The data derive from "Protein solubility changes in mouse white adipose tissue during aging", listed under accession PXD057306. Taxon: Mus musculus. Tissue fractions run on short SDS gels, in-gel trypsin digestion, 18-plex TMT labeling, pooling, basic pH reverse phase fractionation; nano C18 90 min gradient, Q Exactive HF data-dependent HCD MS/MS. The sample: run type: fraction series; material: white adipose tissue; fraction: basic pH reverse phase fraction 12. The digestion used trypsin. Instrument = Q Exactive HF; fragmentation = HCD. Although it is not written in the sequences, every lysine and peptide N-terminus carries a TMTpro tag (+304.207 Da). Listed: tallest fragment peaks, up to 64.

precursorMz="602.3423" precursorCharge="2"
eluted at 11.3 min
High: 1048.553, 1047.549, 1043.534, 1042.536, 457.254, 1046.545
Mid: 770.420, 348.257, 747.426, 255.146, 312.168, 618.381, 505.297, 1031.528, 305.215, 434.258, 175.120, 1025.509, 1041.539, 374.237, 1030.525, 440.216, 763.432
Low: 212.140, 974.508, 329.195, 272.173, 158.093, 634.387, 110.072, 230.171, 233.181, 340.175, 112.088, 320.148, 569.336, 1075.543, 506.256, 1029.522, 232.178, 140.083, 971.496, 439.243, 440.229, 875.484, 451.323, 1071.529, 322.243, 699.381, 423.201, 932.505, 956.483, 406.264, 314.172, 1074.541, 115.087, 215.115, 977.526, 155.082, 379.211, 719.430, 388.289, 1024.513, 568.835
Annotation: 175.120 (y1 +R), 272.173 (y2 +P), 329.195 (y3 +G), 457.254 (y4 +Q), 699.381 (y6 +LE), 770.420 (y7 +A), 434.258 (b1 +E), 505.297 (b2 +A), 618.381 (b3 +L), 747.426 (b4 +E), 875.484 (b5 +Q), 932.505 (b6 +G), 158.093 (y1-NH3), 255.146 (y2-NH3), 312.168 (y3-NH3), 439.243 (y4-H2O), 440.229 (y4-NH3), 406.264 (a1), 719.430 (a4), 314.172 (internal ALE), 112.088 (immonium R-NH3), 305.215 (whole tag)
Proposed peptides: {"EALEQGPR": "99%"}
Elemental formula: C45[13C]7H87N13[15N]2O17
Theoretical neutral mass: 1202.6580 Da
Cleavages seen: 7 of 7
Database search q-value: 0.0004
Source protein: GH3 domain-containing protein (Ghdc, Q99J23)
Species: Mus musculus